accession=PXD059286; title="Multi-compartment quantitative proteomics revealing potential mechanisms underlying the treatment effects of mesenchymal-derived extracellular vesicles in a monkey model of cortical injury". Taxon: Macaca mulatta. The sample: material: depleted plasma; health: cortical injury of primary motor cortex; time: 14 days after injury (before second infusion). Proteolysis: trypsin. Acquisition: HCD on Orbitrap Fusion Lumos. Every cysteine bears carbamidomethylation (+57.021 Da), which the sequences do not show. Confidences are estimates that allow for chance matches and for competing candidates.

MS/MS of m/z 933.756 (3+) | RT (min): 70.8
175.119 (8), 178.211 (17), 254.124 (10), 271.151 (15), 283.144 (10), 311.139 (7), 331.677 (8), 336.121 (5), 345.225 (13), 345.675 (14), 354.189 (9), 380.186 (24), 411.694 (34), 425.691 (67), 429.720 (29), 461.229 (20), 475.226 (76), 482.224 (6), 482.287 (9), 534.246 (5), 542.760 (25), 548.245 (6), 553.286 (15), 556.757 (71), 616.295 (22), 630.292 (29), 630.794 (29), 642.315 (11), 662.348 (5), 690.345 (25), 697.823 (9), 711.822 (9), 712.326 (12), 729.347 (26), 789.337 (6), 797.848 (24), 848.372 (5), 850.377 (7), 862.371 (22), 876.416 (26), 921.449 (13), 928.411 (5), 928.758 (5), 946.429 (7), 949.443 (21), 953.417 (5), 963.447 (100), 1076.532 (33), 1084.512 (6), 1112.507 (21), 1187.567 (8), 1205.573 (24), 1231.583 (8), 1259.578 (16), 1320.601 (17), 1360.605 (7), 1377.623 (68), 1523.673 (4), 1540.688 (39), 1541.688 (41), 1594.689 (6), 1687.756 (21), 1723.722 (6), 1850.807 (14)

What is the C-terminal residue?
That is arginine (R).

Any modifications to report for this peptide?
No, none to report.

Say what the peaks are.
y1 = 175.12, y3 = 345.23, y4 = 482.29, y5 = 642.32, y6 = 729.35, y7 = 876.42, y8 = 963.45, y8++ = 482.22, y9 = 1076.53, y10 = 1205.57, y11 = 1320.60, y12 = 1377.62, y13 = 1540.69, y14 = 1687.76, y15 = 1850.81, b2 = 271.15, b5 = 553.29, b6 = 690.35, b6++ = 345.68, b7 = 850.38, b7++ = 425.69, b8 = 949.44, b8++ = 475.23, b9 = 1112.51, b9++ = 556.76, b10 = 1259.58, b10++ = 630.29, b11++ = 711.82, b13 = 1594.69, b13++ = 797.85, b14 = 1723.72, b14++ = 862.37, y6-NH3 = 712.33, y8-NH3 = 946.43, y10-H2O = 1187.57, y12-NH3 = 1360.61, y13-NH3 = 1523.67, b2-NH3 = 254.12, b9-NH3++ = 548.25, b13-NH3++ = 789.34, b16-H2O++ = 953.42, a6 = 662.35, a8 = 921.45, a9 = 1084.51, a10 = 1231.58, int. YF-CO = 283.14, int. YF = 311.14, int. YGD = 336.12, b10++ isotope = 630.79, y13 isotope = 1541.69

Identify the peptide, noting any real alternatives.
NRPANHCVYFYGDEISFSCHGIR
Posterior probability: 0.99
Competing matches: none close

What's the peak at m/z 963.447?
The peak at m/z 963.447 is y8: the last 8 residues (SFSCHGIR), charge 1+.

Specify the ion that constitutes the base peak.
The identity of the m/z 963.447 peak is y8: the last 8 residues (SFSCHGIR), charge 1+.

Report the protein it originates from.
C4b-binding protein alpha chain (EGK_01711, G7MEQ0), residues 454 to 476; number of other genes with the same peptide: 1.